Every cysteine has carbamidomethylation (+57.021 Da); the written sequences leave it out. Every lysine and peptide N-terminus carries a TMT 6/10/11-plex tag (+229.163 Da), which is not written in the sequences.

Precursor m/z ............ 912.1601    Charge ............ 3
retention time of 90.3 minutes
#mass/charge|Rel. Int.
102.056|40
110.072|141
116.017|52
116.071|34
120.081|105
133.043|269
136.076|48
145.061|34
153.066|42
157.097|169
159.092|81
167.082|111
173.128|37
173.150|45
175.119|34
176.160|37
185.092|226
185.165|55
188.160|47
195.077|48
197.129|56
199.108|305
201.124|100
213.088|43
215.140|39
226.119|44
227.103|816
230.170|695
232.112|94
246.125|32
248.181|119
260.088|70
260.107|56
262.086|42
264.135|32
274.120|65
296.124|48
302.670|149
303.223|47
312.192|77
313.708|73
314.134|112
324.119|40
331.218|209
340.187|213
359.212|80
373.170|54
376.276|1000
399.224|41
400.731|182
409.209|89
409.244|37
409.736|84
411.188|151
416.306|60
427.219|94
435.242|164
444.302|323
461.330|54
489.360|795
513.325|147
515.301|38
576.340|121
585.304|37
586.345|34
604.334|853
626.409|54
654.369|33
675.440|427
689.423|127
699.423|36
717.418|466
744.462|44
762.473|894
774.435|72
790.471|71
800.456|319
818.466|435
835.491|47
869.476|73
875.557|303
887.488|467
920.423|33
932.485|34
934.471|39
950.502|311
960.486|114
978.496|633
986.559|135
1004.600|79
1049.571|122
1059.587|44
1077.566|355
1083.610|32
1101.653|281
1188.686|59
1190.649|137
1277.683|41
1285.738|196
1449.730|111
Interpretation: TLCLTCVISGDPSPEISWLK
Confidence in the match: secure
Other contenders: none in contention
Formula: C116[13C]8H202N26[15N]2O36S2; Error: +3.6 ppm; Intensity explained: 80%; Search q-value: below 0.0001; Taxon: Mus musculus
Peak annotations: 102.056 immonium E, 133.043 immonium C(cam), 145.061 internal-SG, 157.097 internal-PS-CO, 159.092 immonium W, 167.082 internal-PS-H2O, 173.128 internal-IS-CO, 185.092 internal-PS, 197.129 internal-LT-H2O, 199.108 internal-PE-CO, 201.124 internal-IS, 213.088 internal-DP, 215.140 internal-LT, 227.103 internal-PE, 230.170 tag ion, 232.112 internal-CV-CO, 246.125 internal-SW-CO, 260.088 internal-SGD, 260.107 internal-CV, 262.086 internal-TC, 274.120 internal-SW, 296.124 internal-SPE-H2O, 303.223 a1, 314.134 internal-SPE, 331.218 b1, 340.187 internal-PEI, 373.170 internal-ISGD, 376.276 y1, 411.188 internal-PSPE, 416.306 a2, 427.219 internal-SPEI, 444.302 b2, 489.360 y2, 576.340 a3, 604.334 b3, 675.440 y3, 689.423 a4, 717.418 b4, 744.462 y4-H2O, 762.473 y4, 790.471 a5, 800.456 b5-H2O, 818.466 b5, 875.557 y5, 950.502 a6, 960.486 b6-H2O, 978.496 b6, 1004.600 y6, 1049.571 a7, 1077.566 b7, 1101.653 y7, 1188.686 y8, 1190.649 b8, 1277.683 b9, 1285.738 y9, 1449.730 b11

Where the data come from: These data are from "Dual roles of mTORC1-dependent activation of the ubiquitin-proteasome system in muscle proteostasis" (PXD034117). Sample origin: Mus musculus. Recorded for this sample: material: skeletal muscle. Protease for the digest: trypsin. Note that the instrument was Q Exactive HF.